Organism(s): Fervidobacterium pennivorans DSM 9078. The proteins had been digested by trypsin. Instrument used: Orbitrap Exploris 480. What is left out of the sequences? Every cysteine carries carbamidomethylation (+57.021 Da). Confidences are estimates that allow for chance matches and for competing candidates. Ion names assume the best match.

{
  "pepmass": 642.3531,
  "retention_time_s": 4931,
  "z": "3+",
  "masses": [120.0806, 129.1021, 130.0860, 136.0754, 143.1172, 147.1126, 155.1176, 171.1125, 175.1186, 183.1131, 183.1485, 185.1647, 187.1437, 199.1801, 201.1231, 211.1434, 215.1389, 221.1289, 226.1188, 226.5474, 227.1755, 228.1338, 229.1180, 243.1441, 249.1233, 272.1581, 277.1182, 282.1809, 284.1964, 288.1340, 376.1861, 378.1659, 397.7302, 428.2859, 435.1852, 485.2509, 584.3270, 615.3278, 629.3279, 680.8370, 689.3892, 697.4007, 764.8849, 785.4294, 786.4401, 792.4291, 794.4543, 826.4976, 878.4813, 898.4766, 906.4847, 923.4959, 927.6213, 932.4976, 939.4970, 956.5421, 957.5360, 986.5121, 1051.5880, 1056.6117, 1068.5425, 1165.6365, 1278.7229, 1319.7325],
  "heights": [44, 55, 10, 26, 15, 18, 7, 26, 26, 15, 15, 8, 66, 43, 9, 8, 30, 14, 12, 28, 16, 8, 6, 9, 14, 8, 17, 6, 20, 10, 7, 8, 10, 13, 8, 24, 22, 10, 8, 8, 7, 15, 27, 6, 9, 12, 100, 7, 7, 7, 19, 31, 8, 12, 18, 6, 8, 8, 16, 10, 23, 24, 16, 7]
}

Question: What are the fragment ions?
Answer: 120.0806: immonium F, 136.0754: immonium Y, 143.1172: a2, 171.1125: b2, 175.1186: y1, 272.1581: b3, 376.1861: int FEV, 378.1659: int TFE, 397.7302: y6^2, 435.1852: int GTFE, 485.2509: y3, 629.3279: b6-H2O, 689.3892: y11^2, 697.4007: y5, 785.4294: b14-H2O^2, 794.4543: y6, 906.4847: y15^2, 923.4959: y7, 1051.5880: y8, 1165.6365: y9, 1278.7229: y10

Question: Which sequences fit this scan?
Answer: IGTFEVLNKEPLVFYR 99%

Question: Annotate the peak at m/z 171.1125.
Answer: The identity of the m/z 171.1125 peak is b2: the first 2 residues (IG), charge 1+.